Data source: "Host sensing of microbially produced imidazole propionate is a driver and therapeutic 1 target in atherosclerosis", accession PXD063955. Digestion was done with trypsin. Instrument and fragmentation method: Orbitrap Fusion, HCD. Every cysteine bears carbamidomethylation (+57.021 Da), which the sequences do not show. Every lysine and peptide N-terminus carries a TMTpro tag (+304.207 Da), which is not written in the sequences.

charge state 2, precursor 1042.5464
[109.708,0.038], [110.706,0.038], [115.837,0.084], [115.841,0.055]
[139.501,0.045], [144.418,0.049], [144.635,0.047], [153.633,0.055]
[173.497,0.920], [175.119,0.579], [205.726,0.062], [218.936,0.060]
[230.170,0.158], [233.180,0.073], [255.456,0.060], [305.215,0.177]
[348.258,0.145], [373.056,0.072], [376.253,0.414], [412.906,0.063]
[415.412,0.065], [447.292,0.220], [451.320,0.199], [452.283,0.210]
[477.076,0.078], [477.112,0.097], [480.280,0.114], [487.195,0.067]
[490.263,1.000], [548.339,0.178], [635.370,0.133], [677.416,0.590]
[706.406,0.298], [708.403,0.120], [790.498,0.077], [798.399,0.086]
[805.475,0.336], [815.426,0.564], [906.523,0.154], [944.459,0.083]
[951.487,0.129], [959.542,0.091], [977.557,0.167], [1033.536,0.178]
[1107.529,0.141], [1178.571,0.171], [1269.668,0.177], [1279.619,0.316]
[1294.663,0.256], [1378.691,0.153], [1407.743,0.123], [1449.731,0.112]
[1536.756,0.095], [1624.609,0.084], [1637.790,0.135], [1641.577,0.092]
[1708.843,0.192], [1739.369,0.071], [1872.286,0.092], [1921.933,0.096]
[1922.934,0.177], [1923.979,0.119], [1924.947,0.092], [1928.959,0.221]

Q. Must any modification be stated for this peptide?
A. Modifications to report: none.

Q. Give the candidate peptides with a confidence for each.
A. AATSAVTAYEPLDSLDR
Confidence: very strong

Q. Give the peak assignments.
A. y1 (175.12) | tag ion (305.22) | a1 (348.26) | b1 (376.25) | b2 (447.29) | y4 (490.26) | b3 (548.34) | b4 (635.37) | b5 (706.41) | y7-NH3 (798.40) | b6 (805.48) | y7 (815.43) | b7 (906.52) | b8-H2O (959.54) | b8 (977.56) | prec-H2O²⁺ (1033.54) | y9 (1107.53) | y10 (1178.57) | b10 (1269.67) | y11 (1279.62) | y12 (1378.69) | y13 (1449.73) | y14 (1536.76) | y15 (1637.79) | y16 (1708.84)